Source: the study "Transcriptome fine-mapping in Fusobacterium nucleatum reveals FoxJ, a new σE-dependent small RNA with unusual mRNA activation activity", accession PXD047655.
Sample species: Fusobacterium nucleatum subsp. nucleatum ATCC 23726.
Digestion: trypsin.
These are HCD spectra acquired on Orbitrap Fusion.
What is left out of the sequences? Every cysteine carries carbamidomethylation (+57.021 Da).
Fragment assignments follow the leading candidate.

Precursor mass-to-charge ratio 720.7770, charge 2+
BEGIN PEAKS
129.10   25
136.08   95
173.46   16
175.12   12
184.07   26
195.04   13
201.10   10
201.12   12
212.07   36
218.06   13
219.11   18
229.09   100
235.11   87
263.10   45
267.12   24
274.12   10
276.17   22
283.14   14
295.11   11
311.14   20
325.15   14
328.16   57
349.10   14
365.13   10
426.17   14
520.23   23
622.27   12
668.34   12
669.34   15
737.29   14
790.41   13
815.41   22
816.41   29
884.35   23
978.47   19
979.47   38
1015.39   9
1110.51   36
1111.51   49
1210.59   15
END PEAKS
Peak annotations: {"y4": 520.23, "y7": 884.35, "y8": 1015.39, "b2": 263.10, "b3": 426.17, "a2": 235.11, "int(MGC)": 349.10, "int(GCF)": 365.13, "Imm-Y": 136.08}
Top hit: DFYMGCFKEDE
ID confidence: 90%
Precursor mass error: +1.5 ppm; Matched intensity: 31%; Backbone bonds with an ion: 4 of 10; Protein match: Amidophosphoribosyltransferase (purF, D5RA29); Position in protein: 438-448; Protein's organism: Fusobacterium nucleatum; Order not shown by the fragments: D1-F2, G5-F7, K8-E11